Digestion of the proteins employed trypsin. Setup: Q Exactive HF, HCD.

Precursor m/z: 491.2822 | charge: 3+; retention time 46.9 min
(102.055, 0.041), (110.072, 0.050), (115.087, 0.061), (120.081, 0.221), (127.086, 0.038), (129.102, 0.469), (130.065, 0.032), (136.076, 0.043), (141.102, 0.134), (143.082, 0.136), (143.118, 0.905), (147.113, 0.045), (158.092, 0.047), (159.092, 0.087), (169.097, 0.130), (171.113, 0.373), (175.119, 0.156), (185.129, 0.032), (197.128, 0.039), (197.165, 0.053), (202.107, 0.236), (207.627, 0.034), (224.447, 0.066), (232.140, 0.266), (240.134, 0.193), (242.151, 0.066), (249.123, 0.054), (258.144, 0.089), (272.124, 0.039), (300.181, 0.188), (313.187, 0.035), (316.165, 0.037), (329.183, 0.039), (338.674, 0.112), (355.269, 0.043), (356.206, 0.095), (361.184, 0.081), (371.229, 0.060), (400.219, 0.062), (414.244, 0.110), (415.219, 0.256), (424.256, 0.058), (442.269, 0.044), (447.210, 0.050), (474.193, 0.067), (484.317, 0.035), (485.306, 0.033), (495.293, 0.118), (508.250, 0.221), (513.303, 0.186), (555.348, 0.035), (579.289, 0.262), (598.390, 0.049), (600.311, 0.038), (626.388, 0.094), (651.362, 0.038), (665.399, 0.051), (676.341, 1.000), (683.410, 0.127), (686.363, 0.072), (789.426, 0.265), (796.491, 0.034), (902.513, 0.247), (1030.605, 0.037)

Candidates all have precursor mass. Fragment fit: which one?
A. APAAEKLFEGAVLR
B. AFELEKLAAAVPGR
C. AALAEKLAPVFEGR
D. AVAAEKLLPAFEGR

D
Number of matched b and y ions: 3 for A, 3 for B, 5 for C and 16 for D.

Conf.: 0.99
Interpreted peaks: immonium E at 102.055; internal AA-CO at 115.087; immonium F at 120.081; internal PA-CO at 141.102; internal AA at 143.082; a_2 at 143.118; y_1-NH3 at 158.092; internal PA at 169.097; b_2 at 171.113; y_1 at 175.119; y_2 at 232.140; internal EK-H2O at 240.134; b_3 at 242.151; internal EK at 258.144; internal AAE at 272.124; b_4 at 313.187; internal PAF at 316.165; internal AEK at 329.183; y_6^2 at 338.674; internal KLL at 355.269; y_3 at 361.184; internal EKL at 371.229; internal AAEK at 400.219; internal AEKL at 442.269; internal EKLL at 484.317; y_4 at 508.250; y_5 at 579.289; y_12^2 at 651.362; b_7-H2O at 665.399; y_6 at 676.341; b_7 at 683.410; y_7 at 789.426; b_8 at 796.491; y_8 at 902.513; y_9 at 1030.605